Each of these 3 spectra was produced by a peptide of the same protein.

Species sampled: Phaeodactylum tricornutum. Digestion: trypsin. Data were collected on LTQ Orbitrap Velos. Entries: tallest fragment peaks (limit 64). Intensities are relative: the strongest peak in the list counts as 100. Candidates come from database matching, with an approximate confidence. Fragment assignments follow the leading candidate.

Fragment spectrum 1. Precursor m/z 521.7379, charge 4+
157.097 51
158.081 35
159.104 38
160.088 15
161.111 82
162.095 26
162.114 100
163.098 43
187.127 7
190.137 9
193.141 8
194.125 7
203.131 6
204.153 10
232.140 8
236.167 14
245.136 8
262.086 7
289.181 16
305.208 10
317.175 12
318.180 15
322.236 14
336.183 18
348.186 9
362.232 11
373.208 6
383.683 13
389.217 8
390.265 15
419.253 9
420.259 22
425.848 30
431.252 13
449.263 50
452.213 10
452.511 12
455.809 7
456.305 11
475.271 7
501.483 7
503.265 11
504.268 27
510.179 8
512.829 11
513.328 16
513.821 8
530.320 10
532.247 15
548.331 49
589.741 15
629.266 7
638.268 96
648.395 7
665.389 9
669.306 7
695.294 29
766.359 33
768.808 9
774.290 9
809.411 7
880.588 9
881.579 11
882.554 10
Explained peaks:
232.14  y2 +GR
532.25  y6
669.31  y7 +H
766.36  y8 +P
383.68  y8 2+
452.21  y9 2+ +H
589.74  y11 2+ +C[+57.0215]D
638.27  y12 2+ +P
425.85  y12 3+
695.29  y13 2+ +N
768.81  y14 2+ +M[+15.9949]
362.23  b1 +[+304.2054]-G
449.26  b2 +S
548.33  b3 +V
809.41  b5 +M[+15.9949]N
629.27  y12-H2O 2+
431.25  b2-H2O
530.32  b3-H2O
510.18  int PC[+57.0215]DH
Candidates, best first:
1. [+304.2054]-GSVM[+15.9949]NPC[+57.0215]DHPHGGGEGR (prob. 99%)

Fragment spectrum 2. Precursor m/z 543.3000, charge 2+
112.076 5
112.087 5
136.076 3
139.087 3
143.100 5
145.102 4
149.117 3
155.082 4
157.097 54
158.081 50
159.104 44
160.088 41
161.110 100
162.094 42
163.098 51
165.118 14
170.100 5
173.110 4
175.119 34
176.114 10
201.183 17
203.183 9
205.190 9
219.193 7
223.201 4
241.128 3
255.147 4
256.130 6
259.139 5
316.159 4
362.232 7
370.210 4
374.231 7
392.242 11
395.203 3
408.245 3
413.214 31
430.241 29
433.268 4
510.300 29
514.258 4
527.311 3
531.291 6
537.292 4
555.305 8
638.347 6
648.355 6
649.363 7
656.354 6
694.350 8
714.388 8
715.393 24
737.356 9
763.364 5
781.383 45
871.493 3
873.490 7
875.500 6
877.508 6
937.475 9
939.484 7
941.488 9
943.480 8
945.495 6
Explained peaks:
175.12  y1 +R
430.24  y4 +PGT
531.29  y5 +T
694.35  y6 +Y
392.24  b1 +[+304.2054]-S
555.31  b2 +Y
656.35  b3 +T
259.14  y2-NH3
316.16  y3-NH3
413.21  y4-NH3
514.26  y5-NH3
537.29  b2-H2O
638.35  b3-H2O
527.31  a2
112.09  imm(R-NH3)
136.08  imm(Y)
Candidates, best first:
1. [+304.2054]-SYTPGTR (prob. 95%)

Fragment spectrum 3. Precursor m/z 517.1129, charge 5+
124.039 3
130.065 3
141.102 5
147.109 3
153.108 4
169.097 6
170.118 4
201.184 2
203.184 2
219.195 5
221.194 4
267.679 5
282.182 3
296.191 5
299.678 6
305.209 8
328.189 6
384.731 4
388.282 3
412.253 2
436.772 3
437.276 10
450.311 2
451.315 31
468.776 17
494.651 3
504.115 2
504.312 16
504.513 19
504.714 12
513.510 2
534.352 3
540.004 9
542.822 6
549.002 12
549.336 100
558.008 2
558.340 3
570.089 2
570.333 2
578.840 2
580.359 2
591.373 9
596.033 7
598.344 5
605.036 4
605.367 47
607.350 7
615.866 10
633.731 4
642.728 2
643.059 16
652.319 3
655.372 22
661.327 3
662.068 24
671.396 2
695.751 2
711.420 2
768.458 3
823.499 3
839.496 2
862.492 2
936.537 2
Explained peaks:
451.32  y1 +K[+304.2054]
598.34  y2 +M[+15.9949]
299.68  y2 2+
655.37  y3 +G
328.19  y3 2+
768.46  y4 +L
384.73  y4 2+
839.50  y5 +A
936.54  y6 +P
468.78  y6 2+
570.33  y10 3+
437.28  b5 2+
578.84  b7 2+ +PW
607.35  b8 2+ +G
823.50  b9 2+ +K[+304.2054]
549.34  b9 3+
605.37  b11 3+ +PA
643.06  b12 3+ +L
662.07  b13 3+ +G
534.35  y2-CH4SO
267.68  y2-CH4SO 2+
591.37  y3-CH4SO
296.19  y3-CH4SO 2+
504.31  precursor-CH4SO 5+
513.51  precursor-H2O 5+
141.10  int PA-CO
169.10  int PA
282.18  int PAL
305.21  cleaved tag
504.51  precursor-CH4SO 5+ 13C
504.71  precursor-CH4SO 5+ 13C2
Candidates, best first:
1. [+304.2054]-TRPLTPWGK[+304.2054]PALGM[+15.9949]K[+304.2054] (prob. 99%)

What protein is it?
Large ribosomal subunit protein uL2c (rpl2, A0T0I1).

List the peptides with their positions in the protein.
SYTPGTR (8-14), GSVMNPCDHPHGGGEGR (222-238), TRPLTPWGKPALGMK (244-258).

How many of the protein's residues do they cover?
In residues: 39 of 275, or 14%.